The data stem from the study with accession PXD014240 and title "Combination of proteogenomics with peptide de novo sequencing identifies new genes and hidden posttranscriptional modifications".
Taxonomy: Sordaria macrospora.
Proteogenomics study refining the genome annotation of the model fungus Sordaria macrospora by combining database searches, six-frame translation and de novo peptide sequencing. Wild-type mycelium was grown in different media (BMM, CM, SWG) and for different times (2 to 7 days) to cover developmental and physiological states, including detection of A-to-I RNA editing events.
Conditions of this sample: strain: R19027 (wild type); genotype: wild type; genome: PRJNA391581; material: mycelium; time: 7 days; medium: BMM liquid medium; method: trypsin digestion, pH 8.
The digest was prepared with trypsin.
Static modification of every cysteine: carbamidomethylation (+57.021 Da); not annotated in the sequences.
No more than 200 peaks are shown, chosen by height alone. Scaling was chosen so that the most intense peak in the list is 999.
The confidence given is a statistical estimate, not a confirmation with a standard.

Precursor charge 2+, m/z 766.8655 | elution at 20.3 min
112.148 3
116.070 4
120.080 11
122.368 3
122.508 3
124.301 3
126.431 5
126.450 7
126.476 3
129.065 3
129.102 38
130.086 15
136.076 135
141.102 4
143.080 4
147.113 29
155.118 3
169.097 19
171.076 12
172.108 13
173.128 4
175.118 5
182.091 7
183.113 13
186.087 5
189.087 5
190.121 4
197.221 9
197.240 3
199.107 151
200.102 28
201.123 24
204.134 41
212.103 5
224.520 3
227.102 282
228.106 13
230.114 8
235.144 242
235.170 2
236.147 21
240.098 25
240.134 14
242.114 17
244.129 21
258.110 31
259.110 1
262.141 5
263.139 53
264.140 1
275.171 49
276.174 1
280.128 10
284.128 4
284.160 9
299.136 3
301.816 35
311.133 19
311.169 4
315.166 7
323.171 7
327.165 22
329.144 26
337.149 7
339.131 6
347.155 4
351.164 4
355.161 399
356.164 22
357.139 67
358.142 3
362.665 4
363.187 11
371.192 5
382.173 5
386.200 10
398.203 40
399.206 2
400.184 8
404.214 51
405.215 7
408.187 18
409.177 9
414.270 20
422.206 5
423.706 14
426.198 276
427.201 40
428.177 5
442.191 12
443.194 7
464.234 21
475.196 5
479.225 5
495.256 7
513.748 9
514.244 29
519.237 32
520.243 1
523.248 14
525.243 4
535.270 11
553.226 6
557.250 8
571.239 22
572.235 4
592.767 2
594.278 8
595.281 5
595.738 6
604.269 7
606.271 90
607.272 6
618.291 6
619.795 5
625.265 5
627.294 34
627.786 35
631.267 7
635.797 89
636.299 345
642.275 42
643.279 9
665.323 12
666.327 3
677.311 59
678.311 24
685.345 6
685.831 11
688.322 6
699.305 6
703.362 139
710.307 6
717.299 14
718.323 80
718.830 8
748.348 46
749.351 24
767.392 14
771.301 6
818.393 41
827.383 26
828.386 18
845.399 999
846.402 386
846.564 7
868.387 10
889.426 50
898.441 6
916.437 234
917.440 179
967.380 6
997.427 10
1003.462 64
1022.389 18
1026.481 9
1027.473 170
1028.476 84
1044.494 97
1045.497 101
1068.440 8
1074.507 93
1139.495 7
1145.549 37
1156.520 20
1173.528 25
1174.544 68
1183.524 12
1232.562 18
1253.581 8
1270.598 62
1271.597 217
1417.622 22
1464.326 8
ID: YVPEQAPAASDEAGK
Match confidence: 0.99
Theoretical neutral mass: 1531.7155 Da
Bond coverage: 13 of 14
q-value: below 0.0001
Protein's organism: Sordaria macrospora
Measured neutral mass: 1531.716 Da
Order not shown by the fragments: Y1-V2
Assignments: y1 = 147.11, y2 = 204.13, y3 = 275.17, y4 = 404.21, y5 = 519.24, y6 = 606.27, y7 = 677.31, y8 = 748.35, y9 = 845.40, y10 = 916.44, y11 = 1044.49, y12 = 1173.53, y13 = 1270.60, y13^2 = 635.80, b2 = 263.14, b6 = 688.32, y1-18 = 129.10, y1-17 = 130.09, y4-18 = 386.20, y9-18 = 827.38, y11-18 = 1026.48, y11-17 = 1027.47, y11-18^2 = 513.75, y11-17^2 = 514.24, y12-17 = 1156.52, a2 = 235.14, internal AG = 129.07, internal AP-28 = 141.10, internal AA = 143.08, internal AP = 169.10, internal QA-28 = 172.11, internal PE-28 = 199.11, internal QA = 200.10, internal AAS-18 = 212.10, internal PE = 227.10, internal AAS = 230.11, internal EQ-18 = 240.10, internal APA = 240.13, internal EQ = 258.11, internal EQA-18 = 311.13, internal APAA = 311.17, internal PAAS = 327.17, internal EQA = 329.14, internal PEQ-18 = 337.15, internal PEQ = 355.16, internal PEQA = 426.20, internal PAASD = 442.19, internal PEQAP = 523.25, internal PAASDE = 571.24, Y immonium = 136.08, internal PE M+1 = 228.11, a2 M+1 = 236.15, internal EQ M+1 = 259.11, b2 M+1 = 264.14, y3 M+1 = 276.17, internal PEQ M+1 = 356.16, y4 M+1 = 405.22, internal PEQA M+1 = 427.20, internal PAASD M+1 = 443.19, y5 M+1 = 520.24, y6 M+1 = 607.27, y7 M+1 = 678.31, y8 M+1 = 749.35, y9-18 M+1 = 828.39, y9 M+1 = 846.40, y10 M+1 = 917.44, y11-17 M+1 = 1028.48, y11 M+1 = 1045.50